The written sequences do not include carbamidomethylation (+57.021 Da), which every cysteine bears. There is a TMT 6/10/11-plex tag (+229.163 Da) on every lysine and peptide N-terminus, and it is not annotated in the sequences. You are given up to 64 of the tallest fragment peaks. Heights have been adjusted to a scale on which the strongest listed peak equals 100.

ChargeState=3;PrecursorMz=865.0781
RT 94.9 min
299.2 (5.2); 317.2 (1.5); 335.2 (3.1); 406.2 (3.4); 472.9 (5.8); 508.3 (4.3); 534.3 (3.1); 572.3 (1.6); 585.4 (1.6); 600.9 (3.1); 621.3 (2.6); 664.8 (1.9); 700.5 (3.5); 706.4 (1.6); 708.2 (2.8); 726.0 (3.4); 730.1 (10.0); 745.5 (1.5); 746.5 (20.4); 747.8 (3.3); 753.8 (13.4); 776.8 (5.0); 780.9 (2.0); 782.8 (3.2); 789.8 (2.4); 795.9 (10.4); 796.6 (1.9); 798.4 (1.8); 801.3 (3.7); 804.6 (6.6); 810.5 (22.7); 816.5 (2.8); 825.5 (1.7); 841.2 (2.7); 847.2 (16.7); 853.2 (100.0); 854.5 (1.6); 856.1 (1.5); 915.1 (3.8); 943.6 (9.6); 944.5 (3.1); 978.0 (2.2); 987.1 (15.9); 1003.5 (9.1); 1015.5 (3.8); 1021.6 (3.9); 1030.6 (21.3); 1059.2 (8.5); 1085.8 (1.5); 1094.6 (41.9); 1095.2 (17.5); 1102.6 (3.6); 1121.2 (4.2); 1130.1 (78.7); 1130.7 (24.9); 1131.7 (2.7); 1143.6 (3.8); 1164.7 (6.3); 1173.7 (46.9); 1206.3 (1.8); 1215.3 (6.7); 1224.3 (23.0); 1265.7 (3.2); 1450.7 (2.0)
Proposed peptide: AVANCQAAQGQYVHTGSSGAASTQ
How sure: 0.99
Formula: C103[13C]4H170N33[15N]O39S
Precursor mass error: -2.5 ppm
Intensity explained: 55%
Bonds covered: 15 of 23
Taxon: Rattus norvegicus
Termini: one end was not made by the enzyme
Order taken from the database: A1-N4, C5-A8, G10-Q11, H14-T15
Explained peaks:
m/z 335.2: y3
m/z 406.2: y4
m/z 534.3: y6
m/z 621.3: y7
m/z 708.2: y8
m/z 1003.5: y11
m/z 1102.6: y12
m/z 1265.7: y13
m/z 1450.7: y15
m/z 726.0: y15^2
m/z 789.8: y16^2
m/z 585.4: b4
m/z 1015.5: b8
m/z 1143.6: b9
m/z 746.5: b12^2
m/z 795.9: b13^2
m/z 915.1: b15^2
m/z 943.6: b16^2
m/z 987.1: b17^2
m/z 1030.6: b18^2
m/z 1059.2: b19^2
m/z 1094.6: b20^2
m/z 1130.1: b21^2
m/z 1173.7: b22^2
m/z 1224.3: b23^2
m/z 816.5: y17-H2O^2
m/z 978.0: b17-H2O^2
m/z 1021.6: b18-H2O^2
m/z 1121.2: b21-H2O^2
m/z 1164.7: b22-H2O^2

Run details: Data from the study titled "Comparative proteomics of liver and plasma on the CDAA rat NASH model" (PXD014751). The sample comes from Rattus norvegicus. Sample details: strain: Han Wistar (RjHan:WI); time: 12 weeks on diet; diet: CDAA and CSAA animals mixed in one TMT plex. The protease used was trypsin. The instrument was Orbitrap Fusion Lumos, and the fragmentation method was CID. Fragment m/z values are accurate only to about 0.5.